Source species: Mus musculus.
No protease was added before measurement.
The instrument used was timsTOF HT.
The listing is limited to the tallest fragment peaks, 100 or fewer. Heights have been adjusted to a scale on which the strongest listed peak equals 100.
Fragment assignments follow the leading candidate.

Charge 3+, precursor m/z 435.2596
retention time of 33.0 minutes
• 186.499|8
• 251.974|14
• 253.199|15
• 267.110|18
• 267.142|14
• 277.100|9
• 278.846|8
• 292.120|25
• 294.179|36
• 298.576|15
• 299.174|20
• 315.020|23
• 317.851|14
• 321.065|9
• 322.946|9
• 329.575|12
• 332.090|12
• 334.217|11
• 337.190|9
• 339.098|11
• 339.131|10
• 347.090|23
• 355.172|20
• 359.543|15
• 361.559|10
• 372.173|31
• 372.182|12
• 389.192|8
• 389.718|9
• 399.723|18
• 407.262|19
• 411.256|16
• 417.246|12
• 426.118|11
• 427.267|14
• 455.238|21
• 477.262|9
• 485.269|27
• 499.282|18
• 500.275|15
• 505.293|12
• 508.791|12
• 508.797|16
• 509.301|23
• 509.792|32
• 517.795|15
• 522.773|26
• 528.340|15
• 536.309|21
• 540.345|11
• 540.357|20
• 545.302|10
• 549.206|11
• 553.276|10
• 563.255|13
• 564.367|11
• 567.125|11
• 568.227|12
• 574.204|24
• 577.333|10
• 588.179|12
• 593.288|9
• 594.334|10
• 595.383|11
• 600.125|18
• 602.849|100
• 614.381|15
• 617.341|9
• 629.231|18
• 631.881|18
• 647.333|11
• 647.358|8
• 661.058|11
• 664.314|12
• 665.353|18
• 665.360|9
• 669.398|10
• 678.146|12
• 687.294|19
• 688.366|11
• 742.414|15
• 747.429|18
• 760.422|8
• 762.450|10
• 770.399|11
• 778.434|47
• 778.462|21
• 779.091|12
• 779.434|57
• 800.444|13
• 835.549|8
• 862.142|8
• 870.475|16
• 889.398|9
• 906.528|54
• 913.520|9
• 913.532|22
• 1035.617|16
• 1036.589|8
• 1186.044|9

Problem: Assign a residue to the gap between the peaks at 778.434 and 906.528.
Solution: The gap comes to 128.094. The residue that fits is lysine (K), residue mass 128.095.

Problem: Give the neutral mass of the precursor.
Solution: 1302.757 Da, found by subtracting 1.00728 from the m/z and multiplying the difference by 3.

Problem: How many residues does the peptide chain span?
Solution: A total of 11 residues.

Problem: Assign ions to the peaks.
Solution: {"y(10)^2+": 602.849, "y(7)": 906.528, "y(6)": 778.434, "y(2)": 294.179, "int(IEE)": 372.173, "b(5)-NH3": 509.301, "y(4)": 536.309, "y(3)": 407.262, "y(5)": 665.353, "y(8)^2+": 517.795, "int(GLQK)": 427.267, "y(8)-H2O^2+": 508.791, "y(5)-H2O": 647.333, "y(10)-NH3^2+": 594.334, "y(6)^2+": 389.718, "y(6)-H2O": 760.422}

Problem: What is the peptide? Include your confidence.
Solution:
1. VGLQKIEEIFK (prob. 99%)

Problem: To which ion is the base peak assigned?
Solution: m/z 602.849 is due to y(10)^2+, that is, the last 10 residues (GLQKIEEIFK), charge 2+.

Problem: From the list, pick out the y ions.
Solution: y2, y3, y4, y5, y6, y7, y8 and y10.